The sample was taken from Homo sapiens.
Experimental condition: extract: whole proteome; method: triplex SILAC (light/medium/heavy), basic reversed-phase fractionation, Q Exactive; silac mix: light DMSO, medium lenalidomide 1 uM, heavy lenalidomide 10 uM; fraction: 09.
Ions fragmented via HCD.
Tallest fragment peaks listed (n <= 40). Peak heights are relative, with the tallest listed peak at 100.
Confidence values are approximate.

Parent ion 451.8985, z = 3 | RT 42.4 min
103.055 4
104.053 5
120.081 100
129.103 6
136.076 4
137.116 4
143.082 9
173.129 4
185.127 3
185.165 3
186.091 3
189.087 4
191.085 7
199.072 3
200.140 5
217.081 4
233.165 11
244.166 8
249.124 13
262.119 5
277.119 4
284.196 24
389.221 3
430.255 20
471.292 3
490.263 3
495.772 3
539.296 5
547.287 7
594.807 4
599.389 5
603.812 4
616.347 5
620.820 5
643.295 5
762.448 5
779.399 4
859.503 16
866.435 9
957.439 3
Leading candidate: FESMPYKLNPK
Match probability: 0.90
Not ruled out: none
Calculated mass: 1352.6799 Da; Error: -4.6 ppm; Share of listed intensity explained: 66%; Cleavages seen: 8 of 10; Protein match: Serine hydroxymethyltransferase, mitochondrial (SHMT2, P34897)
Annotation:
244.166: y2
471.292: y4
599.389: y5
762.448: y6
859.503: y7
430.255: y7^2+
495.772: y8^2+
539.296: y9^2+
603.812: y10^2+
277.119: b2
129.103: y1-18
594.807: y10-18^2+
249.124: a2
189.087: int. ES-28
199.072: int. ES-18
217.081: int. ES
389.221: int. PYK
616.347: int. PYKLN
104.053: imm(M)
120.081: imm(F)
136.076: imm(Y)